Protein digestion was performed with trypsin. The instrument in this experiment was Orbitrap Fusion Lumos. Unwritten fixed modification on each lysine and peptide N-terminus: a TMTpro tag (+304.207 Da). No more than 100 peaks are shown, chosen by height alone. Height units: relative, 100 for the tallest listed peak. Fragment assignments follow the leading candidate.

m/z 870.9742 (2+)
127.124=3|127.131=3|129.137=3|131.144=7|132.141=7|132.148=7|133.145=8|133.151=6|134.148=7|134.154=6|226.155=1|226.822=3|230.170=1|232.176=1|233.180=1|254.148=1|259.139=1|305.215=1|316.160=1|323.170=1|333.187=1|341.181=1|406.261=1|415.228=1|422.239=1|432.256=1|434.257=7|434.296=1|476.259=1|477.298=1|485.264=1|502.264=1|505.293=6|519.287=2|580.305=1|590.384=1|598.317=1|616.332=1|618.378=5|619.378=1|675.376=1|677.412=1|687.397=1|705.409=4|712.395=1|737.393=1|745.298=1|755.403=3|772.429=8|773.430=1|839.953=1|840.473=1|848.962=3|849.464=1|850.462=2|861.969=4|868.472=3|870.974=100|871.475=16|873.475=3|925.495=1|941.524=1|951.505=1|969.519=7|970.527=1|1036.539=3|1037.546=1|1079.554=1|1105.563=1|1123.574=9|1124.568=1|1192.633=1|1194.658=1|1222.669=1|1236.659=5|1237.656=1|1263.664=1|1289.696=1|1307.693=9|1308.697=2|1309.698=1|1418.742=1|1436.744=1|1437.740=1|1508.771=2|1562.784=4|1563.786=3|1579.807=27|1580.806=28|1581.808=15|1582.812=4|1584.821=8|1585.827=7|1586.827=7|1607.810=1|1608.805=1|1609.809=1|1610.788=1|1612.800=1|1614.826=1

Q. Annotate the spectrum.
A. 127.124 reporter ion | 127.131 reporter ion | 129.137 reporter ion | 131.144 reporter ion | 132.141 reporter ion | 132.148 reporter ion | 133.145 reporter ion | 133.151 reporter ion | 134.148 reporter ion | 134.154 reporter ion | 254.148 internal PGV | 259.139 y2-NH3 | 305.215 whole tag | 316.160 y3-NH3 | 333.187 y3 | 341.181 internal PGVS | 406.261 a1 | 415.228 y4-NH3 | 432.256 y4 | 434.257 b1 | 477.298 a2 | 502.264 y5-NH3 | 505.293 b2 | 519.287 y5 | 590.384 a3 | 618.378 b3 | 619.378 b3 isotope | 675.376 y7 | 677.412 a4 | 687.397 b4-H2O | 705.409 b4 | 755.403 y8-NH3 | 772.429 y8 | 773.430 y8 isotope | 840.473 a5 | 850.462 b5-H2O | 861.969 parent-H2O++ | 868.472 b5 | 870.974 parent++ | 871.475 parent++ isotope | 873.475 y9 | 941.524 a6 | 951.505 b6-H2O | 969.519 b6 | 970.527 b6 isotope | 1036.539 y10 | 1037.546 y10 isotope | 1222.669 b9 | 1236.659 y12 | 1237.656 y12 isotope | 1307.693 y13 | 1308.697 y13 isotope | 1309.698 y13 2nd isotope

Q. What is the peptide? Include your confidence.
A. EALSYTPGVSVGTR
Est. probability: 99%

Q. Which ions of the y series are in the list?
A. y3, y4, y5, y7, y8, y9, y10, y12 and y13.

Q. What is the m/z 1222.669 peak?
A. At m/z 1222.669: b9, corresponding to the first 9 residues (EALSYTPGV), charge 1+.

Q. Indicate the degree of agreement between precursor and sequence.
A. Against the calculated m/z of 870.9762, the error is -2.3 ppm.

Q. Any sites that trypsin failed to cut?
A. None.